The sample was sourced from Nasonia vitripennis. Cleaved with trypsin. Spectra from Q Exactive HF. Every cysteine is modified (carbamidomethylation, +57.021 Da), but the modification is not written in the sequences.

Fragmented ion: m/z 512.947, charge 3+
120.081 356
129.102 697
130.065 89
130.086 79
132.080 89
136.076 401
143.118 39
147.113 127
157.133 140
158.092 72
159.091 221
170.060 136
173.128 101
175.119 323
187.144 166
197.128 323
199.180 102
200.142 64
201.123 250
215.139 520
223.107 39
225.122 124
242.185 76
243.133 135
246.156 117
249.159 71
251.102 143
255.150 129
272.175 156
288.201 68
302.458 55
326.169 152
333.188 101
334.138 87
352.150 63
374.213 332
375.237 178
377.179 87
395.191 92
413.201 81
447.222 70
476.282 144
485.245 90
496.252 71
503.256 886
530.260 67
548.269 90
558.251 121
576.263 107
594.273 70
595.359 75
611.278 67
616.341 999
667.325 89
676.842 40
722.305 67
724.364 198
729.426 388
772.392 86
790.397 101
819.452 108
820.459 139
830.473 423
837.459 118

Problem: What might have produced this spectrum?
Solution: ELTSYITLLEQAR
Match confidence: 0.99
Alternative assignments: none found

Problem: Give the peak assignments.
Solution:
m/z 616.341: y5
m/z 503.256: y4
m/z 215.139: a2
m/z 830.473: y7
m/z 136.076: imm. Y
m/z 729.426: y6
m/z 374.213: y3
m/z 175.119: y1
m/z 326.169: b3-H2O
m/z 251.102: int. SY
m/z 243.133: b2
m/z 225.122: b2-H2O
m/z 246.156: y2
m/z 576.263: b5-H2O
m/z 790.397: b7-H2O
m/z 485.245: y4-H2O
m/z 334.138: int. TSY-H2O
m/z 413.201: b4-H2O
m/z 158.092: y1-NH3
m/z 594.273: b5
m/z 352.150: int. TSY
m/z 223.107: int. SY-CO

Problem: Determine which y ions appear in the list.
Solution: y1, y2, y3, y4, y5, y6 and y7.